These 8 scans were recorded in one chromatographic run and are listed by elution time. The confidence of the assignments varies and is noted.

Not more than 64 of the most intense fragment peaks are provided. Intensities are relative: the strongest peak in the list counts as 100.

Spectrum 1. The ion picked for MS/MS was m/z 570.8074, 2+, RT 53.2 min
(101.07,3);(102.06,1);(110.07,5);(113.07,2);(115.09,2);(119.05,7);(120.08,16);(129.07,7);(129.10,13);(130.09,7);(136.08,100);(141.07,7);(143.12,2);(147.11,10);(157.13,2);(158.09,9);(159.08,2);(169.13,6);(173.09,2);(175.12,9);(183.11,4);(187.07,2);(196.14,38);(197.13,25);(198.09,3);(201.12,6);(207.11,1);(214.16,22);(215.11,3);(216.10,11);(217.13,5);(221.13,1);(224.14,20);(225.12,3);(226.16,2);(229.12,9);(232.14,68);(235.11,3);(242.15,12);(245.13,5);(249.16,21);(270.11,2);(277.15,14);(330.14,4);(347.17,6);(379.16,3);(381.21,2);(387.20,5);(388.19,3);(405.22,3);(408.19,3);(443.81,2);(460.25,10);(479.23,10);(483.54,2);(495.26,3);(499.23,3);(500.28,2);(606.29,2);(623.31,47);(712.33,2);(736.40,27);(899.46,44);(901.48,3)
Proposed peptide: QLYLYIDGR - 99%
Protein match: GerMN domain-containing protein (FUT82_12800, A0A0B7H1V5)
Explained peaks:
(101.07,3) <a1>;(102.06,1) <unassigned>;(110.07,5) <unassigned>;(113.07,2) <unassigned>;(115.09,2) <unassigned>;(119.05,7) <unassigned>;(120.08,16) <unassigned>;(129.07,7) <unassigned>;(129.10,13) <unassigned>;(130.09,7) <unassigned>;(136.08,100) <Y immonium>;(141.07,7) <unassigned>;(143.12,2) <unassigned>;(147.11,10) <unassigned>;(157.13,2) <unassigned>;(158.09,9) <y1-NH3>;(159.08,2) <unassigned>;(169.13,6) <unassigned>;(173.09,2) <unassigned>;(175.12,9) <y1>;(183.11,4) <unassigned>;(187.07,2) <unassigned>;(196.14,38) <unassigned>;(197.13,25) <unassigned>;(198.09,3) <unassigned>;(201.12,6) <int. ID-CO>;(207.11,1) <unassigned>;(214.16,22) <a2>;(215.11,3) <y2-NH3>;(216.10,11) <unassigned>;(217.13,5) <unassigned>;(221.13,1) <unassigned>;(224.14,20) <b2-H2O>;(225.12,3) <b2-NH3>;(226.16,2) <unassigned>;(229.12,9) <int. ID>;(232.14,68) <y2>;(235.11,3) <unassigned>;(242.15,12) <b2>;(245.13,5) <unassigned>;(249.16,21) <int. LY-CO>;(270.11,2) <unassigned>;(277.15,14) <int. LY>;(330.14,4) <y3-NH3>;(347.17,6) <y3>;(379.16,3) <unassigned>;(381.21,2) <unassigned>;(387.20,5) <b3-H2O>;(388.19,3) <b3-NH3>;(405.22,3) <b3>;(408.19,3) <unassigned>;(443.81,2) <unassigned>;(460.25,10) <y4>;(479.23,10) <unassigned>;(483.54,2) <unassigned>;(495.26,3) <unassigned>;(499.23,3) <unassigned>;(500.28,2) <unassigned>;(606.29,2) <y5-NH3>;(623.31,47) <y5>;(712.33,2) <unassigned>;(736.40,27) <y6>;(899.46,44) <y7>;(901.48,3) <unassigned>

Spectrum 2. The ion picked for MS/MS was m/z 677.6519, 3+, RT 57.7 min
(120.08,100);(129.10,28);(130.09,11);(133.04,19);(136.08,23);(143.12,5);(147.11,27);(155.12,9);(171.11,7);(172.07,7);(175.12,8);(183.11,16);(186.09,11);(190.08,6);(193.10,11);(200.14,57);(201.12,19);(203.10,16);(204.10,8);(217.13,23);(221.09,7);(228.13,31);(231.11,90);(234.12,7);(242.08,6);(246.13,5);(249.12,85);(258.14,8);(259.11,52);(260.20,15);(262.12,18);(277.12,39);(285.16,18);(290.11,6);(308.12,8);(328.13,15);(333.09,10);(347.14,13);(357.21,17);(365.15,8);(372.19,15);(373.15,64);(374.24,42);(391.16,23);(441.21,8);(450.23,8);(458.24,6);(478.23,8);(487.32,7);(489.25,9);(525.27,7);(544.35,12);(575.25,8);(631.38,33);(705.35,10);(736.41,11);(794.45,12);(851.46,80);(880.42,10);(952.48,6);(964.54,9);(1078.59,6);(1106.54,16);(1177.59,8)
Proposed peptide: DGC(cam)LNFFAGPTDNKFTAR - 90%
Protein match: Putative dehydrogenase (yggP, A0A0B7GXW2)
Explained peaks:
(120.08,100) <F immonium>;(129.10,28) <unassigned>;(130.09,11) <unassigned>;(133.04,19) <C(cam) immonium>;(136.08,23) <unassigned>;(143.12,5) <unassigned>;(147.11,27) <unassigned>;(155.12,9) <unassigned>;(171.11,7) <unassigned>;(172.07,7) <unassigned>;(175.12,8) <y1>;(183.11,16) <unassigned>;(186.09,11) <unassigned>;(190.08,6) <unassigned>;(193.10,11) <unassigned>;(200.14,57) <unassigned>;(201.12,19) <unassigned>;(203.10,16) <unassigned>;(204.10,8) <unassigned>;(217.13,23) <unassigned>;(221.09,7) <unassigned>;(228.13,31) <unassigned>;(231.11,90) <unassigned>;(234.12,7) <unassigned>;(242.08,6) <unassigned>;(246.13,5) <unassigned>;(249.12,85) <unassigned>;(258.14,8) <unassigned>;(259.11,52) <unassigned>;(260.20,15) <unassigned>;(262.12,18) <unassigned>;(277.12,39) <unassigned>;(285.16,18) <unassigned>;(290.11,6) <unassigned>;(308.12,8) <unassigned>;(328.13,15) <unassigned>;(333.09,10) <b3>;(347.14,13) <unassigned>;(357.21,17) <unassigned>;(365.15,8) <unassigned>;(372.19,15) <unassigned>;(373.15,64) <unassigned>;(374.24,42) <unassigned>;(391.16,23) <unassigned>;(441.21,8) <unassigned>;(450.23,8) <unassigned>;(458.24,6) <unassigned>;(478.23,8) <unassigned>;(487.32,7) <unassigned>;(489.25,9) <unassigned>;(525.27,7) <y9++>;(544.35,12) <unassigned>;(575.25,8) <unassigned>;(631.38,33) <unassigned>;(705.35,10) <unassigned>;(736.41,11) <y6>;(794.45,12) <unassigned>;(851.46,80) <unassigned>;(880.42,10) <unassigned>;(952.48,6) <y8>;(964.54,9) <unassigned>;(1078.59,6) <unassigned>;(1106.54,16) <y10>;(1177.59,8) <y11>
Probably co-isolated: EFNIGYSGINIK [z=2] - y1 147.11, y2 260.20, b2 277.12, y3 374.24, b3 391.16, y4 487.32, y5 544.35, y6 631.38, y8 851.46, y10 1078.59

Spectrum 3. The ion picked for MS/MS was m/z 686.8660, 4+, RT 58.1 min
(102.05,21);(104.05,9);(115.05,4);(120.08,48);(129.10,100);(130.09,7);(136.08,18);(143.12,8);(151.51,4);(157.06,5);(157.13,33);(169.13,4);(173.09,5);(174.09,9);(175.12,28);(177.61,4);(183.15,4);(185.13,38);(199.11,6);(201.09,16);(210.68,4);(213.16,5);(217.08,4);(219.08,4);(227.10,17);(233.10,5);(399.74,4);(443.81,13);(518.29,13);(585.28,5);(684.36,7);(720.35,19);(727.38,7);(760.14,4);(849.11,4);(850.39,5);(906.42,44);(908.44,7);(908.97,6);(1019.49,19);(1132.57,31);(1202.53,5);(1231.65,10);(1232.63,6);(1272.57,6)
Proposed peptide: IAEMSGIKVPEETKVLIGESDTLER - 90%
Protein match: Aldehyde-alcohol dehydrogenase (adhE, A0A0B7H3C5)
Explained peaks:
(102.05,21) <E immonium>;(104.05,9) <M immonium>;(115.05,4) <unassigned>;(120.08,48) <unassigned>;(129.10,100) <unassigned>;(130.09,7) <unassigned>;(136.08,18) <unassigned>;(143.12,8) <unassigned>;(151.51,4) <unassigned>;(157.06,5) <unassigned>;(157.13,33) <a2>;(169.13,4) <unassigned>;(173.09,5) <int. AE-CO>;(174.09,9) <unassigned>;(175.12,28) <y1>;(177.61,4) <unassigned>;(183.15,4) <unassigned>;(185.13,38) <b2>;(199.11,6) <int. PE-CO>;(201.09,16) <int. AE>;(210.68,4) <unassigned>;(213.16,5) <int. VL>;(217.08,4) <int. ES>;(219.08,4) <int. MS>;(227.10,17) <int. PE>;(233.10,5) <unassigned>;(399.74,4) <unassigned>;(443.81,13) <unassigned>;(518.29,13) <y4>;(585.28,5) <int. PEETK>;(684.36,7) <b13-H2O++>;(720.35,19) <y6>;(727.38,7) <unassigned>;(760.14,4) <unassigned>;(849.11,4) <unassigned>;(850.39,5) <unassigned>;(906.42,44) <y8>;(908.44,7) <unassigned>;(908.97,6) <unassigned>;(1019.49,19) <y9>;(1132.57,31) <y10>;(1202.53,5) <unassigned>;(1231.65,10) <y11>;(1232.63,6) <unassigned>;(1272.57,6) <unassigned>

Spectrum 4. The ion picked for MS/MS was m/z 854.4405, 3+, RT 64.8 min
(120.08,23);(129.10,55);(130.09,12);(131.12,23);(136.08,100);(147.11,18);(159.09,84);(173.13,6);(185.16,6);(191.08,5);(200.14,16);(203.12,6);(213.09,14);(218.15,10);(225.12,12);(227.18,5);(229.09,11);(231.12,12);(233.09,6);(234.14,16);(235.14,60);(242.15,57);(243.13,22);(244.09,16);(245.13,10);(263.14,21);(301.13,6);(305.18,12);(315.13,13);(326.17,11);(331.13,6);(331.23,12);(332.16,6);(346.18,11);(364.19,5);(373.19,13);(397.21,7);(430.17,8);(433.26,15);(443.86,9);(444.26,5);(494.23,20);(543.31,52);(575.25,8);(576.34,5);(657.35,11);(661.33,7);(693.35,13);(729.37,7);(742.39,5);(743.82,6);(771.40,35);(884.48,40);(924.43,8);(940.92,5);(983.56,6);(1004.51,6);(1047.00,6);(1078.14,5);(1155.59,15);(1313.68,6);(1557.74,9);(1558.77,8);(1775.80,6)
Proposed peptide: VYWNEAKLPFSAGDVINNPDLAK - 99%
Protein match: Glutathione hydrolase proenzyme (ggt, A0A0B7GPJ9)
Explained peaks:
(120.08,23) <F immonium>;(129.10,55) <y1-H2O>;(130.09,12) <y1-NH3>;(131.12,23) <unassigned>;(136.08,100) <Y immonium>;(147.11,18) <y1>;(159.09,84) <W immonium>;(173.13,6) <unassigned>;(185.16,6) <unassigned>;(191.08,5) <unassigned>;(200.14,16) <y2-H2O>;(203.12,6) <unassigned>;(213.09,14) <int. PD>;(218.15,10) <y2>;(225.12,12) <unassigned>;(227.18,5) <unassigned>;(229.09,11) <int. NN>;(231.12,12) <unassigned>;(233.09,6) <unassigned>;(234.14,16) <unassigned>;(235.14,60) <a2>;(242.15,57) <unassigned>;(243.13,22) <unassigned>;(244.09,16) <int. NE>;(245.13,10) <b2-H2O>;(263.14,21) <b2>;(301.13,6) <int. WN>;(305.18,12) <unassigned>;(315.13,13) <int. NEA>;(326.17,11) <int. PDL>;(331.13,6) <int. SAGD>;(331.23,12) <y3>;(332.16,6) <int. PFS>;(346.18,11) <unassigned>;(364.19,5) <unassigned>;(373.19,13) <unassigned>;(397.21,7) <int. PDLA>;(430.17,8) <int. WNE>;(433.26,15) <unassigned>;(443.86,9) <unassigned>;(444.26,5) <unassigned>;(494.23,20) <unassigned>;(543.31,52) <y5>;(575.25,8) <int. PFSAGD>;(576.34,5) <unassigned>;(657.35,11) <y6>;(661.33,7) <unassigned>;(693.35,13) <unassigned>;(729.37,7) <unassigned>;(742.39,5) <unassigned>;(743.82,6) <unassigned>;(771.40,35) <y7>;(884.48,40) <y8>;(924.43,8) <unassigned>;(940.92,5) <unassigned>;(983.56,6) <y9>;(1004.51,6) <b8>;(1047.00,6) <unassigned>;(1078.14,5) <unassigned>;(1155.59,15) <y11>;(1313.68,6) <y13>;(1557.74,9) <unassigned>;(1558.77,8) <unassigned>;(1775.80,6) <unassigned>

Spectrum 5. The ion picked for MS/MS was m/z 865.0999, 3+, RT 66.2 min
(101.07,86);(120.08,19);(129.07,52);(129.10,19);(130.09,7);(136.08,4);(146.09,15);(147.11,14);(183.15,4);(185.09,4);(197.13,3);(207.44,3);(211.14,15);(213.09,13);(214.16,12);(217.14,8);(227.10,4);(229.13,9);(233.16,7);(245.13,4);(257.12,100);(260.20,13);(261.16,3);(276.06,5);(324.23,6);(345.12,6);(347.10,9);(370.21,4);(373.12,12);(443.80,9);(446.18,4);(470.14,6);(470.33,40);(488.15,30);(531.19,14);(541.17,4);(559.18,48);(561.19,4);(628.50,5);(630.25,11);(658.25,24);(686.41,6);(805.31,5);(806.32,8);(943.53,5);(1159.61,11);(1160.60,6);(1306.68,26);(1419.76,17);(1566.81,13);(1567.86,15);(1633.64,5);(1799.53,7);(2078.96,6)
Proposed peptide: GAQLPDC(cam)DAVFIFTDKESEPLIK - 99%
Explained peaks:
(101.07,86) <unassigned>;(120.08,19) <F immonium>;(129.07,52) <b2>;(129.10,19) <y1-H2O>;(130.09,7) <y1-NH3>;(136.08,4) <unassigned>;(146.09,15) <unassigned>;(147.11,14) <y1>;(183.15,4) <int. LP-CO>;(185.09,4) <int. PD-CO>;(197.13,3) <unassigned>;(207.44,3) <unassigned>;(211.14,15) <int. LP>;(213.09,13) <int. PD>;(214.16,12) <unassigned>;(217.14,8) <unassigned>;(227.10,4) <int. EP>;(229.13,9) <a3>;(233.16,7) <int. FI-CO>;(245.13,4) <unassigned>;(257.12,100) <b3>;(260.20,13) <y2>;(261.16,3) <int. FI>;(276.06,5) <int. DC(cam)>;(324.23,6) <int. PLI>;(345.12,6) <unassigned>;(347.10,9) <unassigned>;(370.21,4) <b4>;(373.12,12) <int. PDC(cam)>;(443.80,9) <unassigned>;(446.18,4) <unassigned>;(470.14,6) <unassigned>;(470.33,40) <y4>;(488.15,30) <int. PDC(cam)D>;(531.19,14) <unassigned>;(541.17,4) <unassigned>;(559.18,48) <int. PDC(cam)DA>;(561.19,4) <unassigned>;(628.50,5) <unassigned>;(630.25,11) <unassigned>;(658.25,24) <int. PDC(cam)DAV>;(686.41,6) <y6>;(805.31,5) <unassigned>;(806.32,8) <unassigned>;(943.53,5) <y8>;(1159.61,11) <y10>;(1160.60,6) <y20-NH3++>;(1306.68,26) <y11>;(1419.76,17) <y12>;(1566.81,13) <unassigned>;(1567.86,15) <unassigned>;(1633.64,5) <unassigned>;(1799.53,7) <unassigned>;(2078.96,6) <unassigned>

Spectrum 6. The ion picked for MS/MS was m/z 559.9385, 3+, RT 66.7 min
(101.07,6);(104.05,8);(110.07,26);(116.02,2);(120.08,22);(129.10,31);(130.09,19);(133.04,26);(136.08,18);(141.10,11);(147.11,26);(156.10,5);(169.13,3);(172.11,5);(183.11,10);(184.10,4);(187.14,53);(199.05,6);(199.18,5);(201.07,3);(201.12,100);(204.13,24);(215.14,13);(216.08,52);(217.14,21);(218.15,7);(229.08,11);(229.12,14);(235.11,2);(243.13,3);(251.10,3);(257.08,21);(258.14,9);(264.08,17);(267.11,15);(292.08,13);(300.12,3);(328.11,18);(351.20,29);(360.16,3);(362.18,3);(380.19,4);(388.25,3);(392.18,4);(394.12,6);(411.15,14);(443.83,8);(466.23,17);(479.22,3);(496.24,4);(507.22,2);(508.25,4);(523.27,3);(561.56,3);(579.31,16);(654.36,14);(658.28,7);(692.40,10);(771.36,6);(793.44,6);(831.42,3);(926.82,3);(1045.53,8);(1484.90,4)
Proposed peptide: DLC(cam)MIDYLHELQK - 90%
Explained peaks:
(101.07,6) <Q immonium>;(104.05,8) <M immonium>;(110.07,26) <H immonium>;(116.02,2) <unassigned>;(120.08,22) <unassigned>;(129.10,31) <y1-H2O>;(130.09,19) <y1-NH3>;(133.04,26) <C(cam) immonium>;(136.08,18) <Y immonium>;(141.10,11) <unassigned>;(147.11,26) <y1>;(156.10,5) <unassigned>;(169.13,3) <unassigned>;(172.11,5) <unassigned>;(183.11,10) <unassigned>;(184.10,4) <unassigned>;(187.14,53) <unassigned>;(199.05,6) <unassigned>;(199.18,5) <unassigned>;(201.07,3) <unassigned>;(201.12,100) <a2>;(204.13,24) <unassigned>;(215.14,13) <unassigned>;(216.08,52) <unassigned>;(217.14,21) <unassigned>;(218.15,7) <unassigned>;(229.08,11) <unassigned>;(229.12,14) <b2>;(235.11,2) <unassigned>;(243.13,3) <unassigned>;(251.10,3) <unassigned>;(257.08,21) <unassigned>;(258.14,9) <y2-NH3>;(264.08,17) <unassigned>;(267.11,15) <unassigned>;(292.08,13) <unassigned>;(300.12,3) <unassigned>;(328.11,18) <unassigned>;(351.20,29) <unassigned>;(360.16,3) <int. MID>;(362.18,3) <int. LHE-H2O>;(380.19,4) <int. LHE>;(388.25,3) <y3>;(392.18,4) <int. IDY>;(394.12,6) <unassigned>;(411.15,14) <unassigned>;(443.83,8) <unassigned>;(466.23,17) <unassigned>;(479.22,3) <unassigned>;(496.24,4) <unassigned>;(507.22,2) <unassigned>;(508.25,4) <int. HELQ>;(523.27,3) <y8++>;(561.56,3) <unassigned>;(579.31,16) <unassigned>;(654.36,14) <y5>;(658.28,7) <unassigned>;(692.40,10) <unassigned>;(771.36,6) <unassigned>;(793.44,6) <unassigned>;(831.42,3) <unassigned>;(926.82,3) <unassigned>;(1045.53,8) <y8>;(1484.90,4) <unassigned>

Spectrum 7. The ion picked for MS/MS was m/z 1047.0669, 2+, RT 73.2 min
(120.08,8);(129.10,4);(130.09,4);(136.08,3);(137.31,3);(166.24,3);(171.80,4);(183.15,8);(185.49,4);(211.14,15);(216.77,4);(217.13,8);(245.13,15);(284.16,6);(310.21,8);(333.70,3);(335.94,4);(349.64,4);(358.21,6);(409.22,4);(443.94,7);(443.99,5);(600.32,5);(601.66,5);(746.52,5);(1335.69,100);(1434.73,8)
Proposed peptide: FPIVTTVPSTIQAVTEAYR - 60%
Explained peaks:
(120.08,8) <F immonium>;(129.10,4) <unassigned>;(130.09,4) <unassigned>;(136.08,3) <Y immonium>;(137.31,3) <unassigned>;(166.24,3) <unassigned>;(171.80,4) <unassigned>;(183.15,8) <int. PI-CO>;(185.49,4) <unassigned>;(211.14,15) <int. PI>;(216.77,4) <unassigned>;(217.13,8) <a2>;(245.13,15) <b2>;(284.16,6) <int. VPS>;(310.21,8) <int. PIV>;(333.70,3) <unassigned>;(335.94,4) <unassigned>;(349.64,4) <unassigned>;(358.21,6) <b3>;(409.22,4) <y3>;(443.94,7) <unassigned>;(443.99,5) <unassigned>;(600.32,5) <unassigned>;(601.66,5) <unassigned>;(746.52,5) <unassigned>;(1335.69,100) <y12>;(1434.73,8) <unassigned>

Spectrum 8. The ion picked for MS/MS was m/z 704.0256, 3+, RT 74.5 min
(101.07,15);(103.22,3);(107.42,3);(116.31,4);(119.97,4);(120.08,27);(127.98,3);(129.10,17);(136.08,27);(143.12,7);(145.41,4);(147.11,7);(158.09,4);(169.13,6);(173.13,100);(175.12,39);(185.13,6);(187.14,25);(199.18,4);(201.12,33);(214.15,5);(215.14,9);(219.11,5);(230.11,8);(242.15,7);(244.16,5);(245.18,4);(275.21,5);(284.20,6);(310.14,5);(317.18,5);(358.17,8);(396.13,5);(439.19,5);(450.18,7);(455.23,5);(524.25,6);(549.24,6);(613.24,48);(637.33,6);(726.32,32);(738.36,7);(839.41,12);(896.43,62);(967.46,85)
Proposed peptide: SLGGGSTLTQQIAGLLYC(cam)DR - 80%; else SLGGGSTITQQIAGLLYC(cam)DR - 10%
Explained peaks for the first candidate:
(101.07,15) <Q immonium>;(103.22,3) <unassigned>;(107.42,3) <unassigned>;(116.31,4) <unassigned>;(119.97,4) <unassigned>;(120.08,27) <unassigned>;(127.98,3) <unassigned>;(129.10,17) <unassigned>;(136.08,27) <Y immonium>;(143.12,7) <unassigned>;(145.41,4) <unassigned>;(147.11,7) <unassigned>;(158.09,4) <y1-NH3>;(169.13,6) <unassigned>;(173.13,100) <a2>;(175.12,39) <y1>;(185.13,6) <int. IA>;(187.14,25) <int. TL-CO>;(199.18,4) <unassigned>;(201.12,33) <b2>;(214.15,5) <int. QI-CO>;(215.14,9) <int. TL>;(219.11,5) <unassigned>;(230.11,8) <int. TQ>;(242.15,7) <int. QI>;(244.16,5) <unassigned>;(245.18,4) <unassigned>;(275.21,5) <unassigned>;(284.20,6) <int. GLL>;(310.14,5) <unassigned>;(317.18,5) <unassigned>;(358.17,8) <unassigned>;(396.13,5) <unassigned>;(439.19,5) <unassigned>;(450.18,7) <y3>;(455.23,5) <unassigned>;(524.25,6) <unassigned>;(549.24,6) <unassigned>;(613.24,48) <y4>;(637.33,6) <unassigned>;(726.32,32) <y5>;(738.36,7) <unassigned>;(839.41,12) <y6>;(896.43,62) <y7>;(967.46,85) <y8>

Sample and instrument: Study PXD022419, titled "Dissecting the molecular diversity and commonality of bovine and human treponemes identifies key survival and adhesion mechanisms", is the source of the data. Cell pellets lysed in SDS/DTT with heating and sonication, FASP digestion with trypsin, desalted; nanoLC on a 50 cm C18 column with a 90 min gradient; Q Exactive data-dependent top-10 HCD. Digestion enzyme: trypsin. Mass spectrometer used: Q Exactive.